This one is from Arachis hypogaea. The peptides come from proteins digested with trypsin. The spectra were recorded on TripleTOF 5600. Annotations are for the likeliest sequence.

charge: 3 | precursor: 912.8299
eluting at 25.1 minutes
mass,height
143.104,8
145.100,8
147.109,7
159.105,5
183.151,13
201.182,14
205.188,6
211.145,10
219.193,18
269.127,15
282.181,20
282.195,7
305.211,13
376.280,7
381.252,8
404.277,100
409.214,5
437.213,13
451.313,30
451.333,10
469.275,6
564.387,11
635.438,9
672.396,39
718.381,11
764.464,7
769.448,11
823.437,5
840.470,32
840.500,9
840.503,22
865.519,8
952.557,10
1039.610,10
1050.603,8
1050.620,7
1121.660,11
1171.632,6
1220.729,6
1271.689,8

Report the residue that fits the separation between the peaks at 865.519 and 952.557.
Observed difference: 87.038. Matching residue: serine (S). Residue mass: 87.032.

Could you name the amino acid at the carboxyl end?
It is lysine (K).

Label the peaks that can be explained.
y1 +K(itraq8) 451.313 | y3 +AL 635.438 | y5 +TE 865.519 | y6 +S 952.557 | y9 +TMS 1271.689 | b1 +(itraq8)-V 404.277 | b4 +PGN 672.396 | b5 +P 769.448 | b8 +API 1050.620 | b9 +A 1121.660 | b10 +V 1220.729 | a1 376.280 | internal PI-CO 183.151 | internal PI 211.145 | internal API 282.181 | internal PGNPA 437.213 | whole tag 305.211

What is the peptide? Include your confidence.
(itraq8)-VPGNPAPIAVGSTTMSSTEALK(itraq8)
Posterior probability: 0.99

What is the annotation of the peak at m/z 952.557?
The identity of the m/z 952.557 peak is y6: the last 6 residues (STEALK), charge 1+.

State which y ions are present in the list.
y1, y3, y5, y6 and y9.

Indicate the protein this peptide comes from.
SUI1 domain-containing protein (Ahy_A08g040719, A0A445C052), residues 138 to 159.

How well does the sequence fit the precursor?
The deviation from the calculated m/z of 912.8402 is -11.3 ppm.